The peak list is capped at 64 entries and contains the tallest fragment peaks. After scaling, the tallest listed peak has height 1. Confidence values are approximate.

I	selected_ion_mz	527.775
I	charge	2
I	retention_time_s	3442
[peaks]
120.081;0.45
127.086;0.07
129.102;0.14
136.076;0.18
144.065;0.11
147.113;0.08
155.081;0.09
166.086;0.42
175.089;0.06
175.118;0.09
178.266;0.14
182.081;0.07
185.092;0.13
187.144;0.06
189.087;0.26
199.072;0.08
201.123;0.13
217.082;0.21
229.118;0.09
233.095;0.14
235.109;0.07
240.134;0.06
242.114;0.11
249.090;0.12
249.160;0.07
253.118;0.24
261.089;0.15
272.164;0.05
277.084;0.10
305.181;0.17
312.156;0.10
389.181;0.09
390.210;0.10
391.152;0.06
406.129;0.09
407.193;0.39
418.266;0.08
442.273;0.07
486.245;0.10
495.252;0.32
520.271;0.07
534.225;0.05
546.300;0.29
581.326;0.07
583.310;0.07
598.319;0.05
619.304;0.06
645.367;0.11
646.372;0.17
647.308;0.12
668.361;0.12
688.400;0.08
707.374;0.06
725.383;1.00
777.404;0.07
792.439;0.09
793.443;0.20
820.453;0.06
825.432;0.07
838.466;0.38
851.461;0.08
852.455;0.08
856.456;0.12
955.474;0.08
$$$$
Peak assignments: [(725.38, "y7"), (838.47, "y8"), (189.09, "a2"), (217.08, "b2"), (136.08, "Imm-Y"), (305.18, "y3"), (129.10, "y1-H2O"), (668.36, "y6"), (312.16, "b3-H2O"), (199.07, "b2-H2O"), (418.27, "y4"), (147.11, "y1"), (581.33, "y5"), (707.37, "y7-H2O"), (820.45, "y8-H2O")]
Interpretation: DTIGSYIGTK
Match probability: 99%
Also possible: none
Chemical formula: C46H75N11O17; Cleavages seen: 7 of 9; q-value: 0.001; Residues whose order the peaks leave open: D1-T2, G8-T9

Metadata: The sample material stems from Homo sapiens. Conditions of this sample: clinical group: acute myeloid leukemia; extract: HLA-bound peptides (immunoprecipitation). The experiment did not involve protease digestion of the sample. The fragmentation method was HCD.